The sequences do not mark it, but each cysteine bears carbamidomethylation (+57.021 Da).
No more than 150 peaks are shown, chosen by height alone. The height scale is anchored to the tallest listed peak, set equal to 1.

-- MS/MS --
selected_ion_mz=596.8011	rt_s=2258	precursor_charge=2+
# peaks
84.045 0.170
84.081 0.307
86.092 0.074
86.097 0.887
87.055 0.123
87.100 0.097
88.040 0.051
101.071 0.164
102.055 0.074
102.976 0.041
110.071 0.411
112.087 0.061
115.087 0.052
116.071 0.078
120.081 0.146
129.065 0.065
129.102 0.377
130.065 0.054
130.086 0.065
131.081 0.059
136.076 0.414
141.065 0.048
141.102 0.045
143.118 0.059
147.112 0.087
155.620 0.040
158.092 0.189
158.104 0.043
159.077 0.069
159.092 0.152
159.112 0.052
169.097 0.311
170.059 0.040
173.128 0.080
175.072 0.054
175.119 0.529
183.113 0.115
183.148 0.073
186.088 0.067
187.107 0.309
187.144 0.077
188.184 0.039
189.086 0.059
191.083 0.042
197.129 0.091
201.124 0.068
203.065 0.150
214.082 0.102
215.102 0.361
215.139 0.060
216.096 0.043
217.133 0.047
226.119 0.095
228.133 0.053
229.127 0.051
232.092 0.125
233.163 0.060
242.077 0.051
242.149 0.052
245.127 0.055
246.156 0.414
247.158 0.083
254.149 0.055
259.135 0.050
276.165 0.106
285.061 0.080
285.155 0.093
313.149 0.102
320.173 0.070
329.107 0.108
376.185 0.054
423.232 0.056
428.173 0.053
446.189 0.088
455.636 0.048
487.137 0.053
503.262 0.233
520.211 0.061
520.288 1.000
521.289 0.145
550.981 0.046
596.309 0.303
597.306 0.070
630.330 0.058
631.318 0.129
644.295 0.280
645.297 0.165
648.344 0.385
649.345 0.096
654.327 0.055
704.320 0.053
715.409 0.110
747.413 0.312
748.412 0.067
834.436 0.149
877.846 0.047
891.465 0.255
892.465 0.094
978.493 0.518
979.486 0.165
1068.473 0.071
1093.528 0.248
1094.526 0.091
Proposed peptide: VDSGSVQPFTR [very strong]
Modifications: none; Explained intensity: 44%; Neutral mass: 1191.588 Da; Order not shown by the fragments: none
Fragment ions:
y1: 175.119
y2: 276.165
y3: 423.232
y4: 520.288
y5: 648.344
y6: 747.413
y7: 834.436
y8: 891.465
y9: 978.493
y10: 1093.528
b2: 215.102
b5: 446.189
y1-NH3: 158.092
y2-NH3: 259.135
y4-NH3: 503.262
y5-H2O: 630.330
y5-NH3: 631.318
b5-H2O: 428.173
a2: 187.107
internal SGS-H2O: 214.082
internal SGS: 232.092
Q-NH3 immonium: 84.045
D immonium: 88.040
Q immonium: 101.071
R-NH3 immonium: 112.087
F immonium: 120.081
y4 isotope: 521.289
y5 isotope: 649.345
y6 isotope: 748.412
y8 isotope: 892.465
y10 isotope: 1094.526

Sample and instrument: Proteolysis was carried out with trypsin. Instrument = Q Exactive; fragmentation = HCD.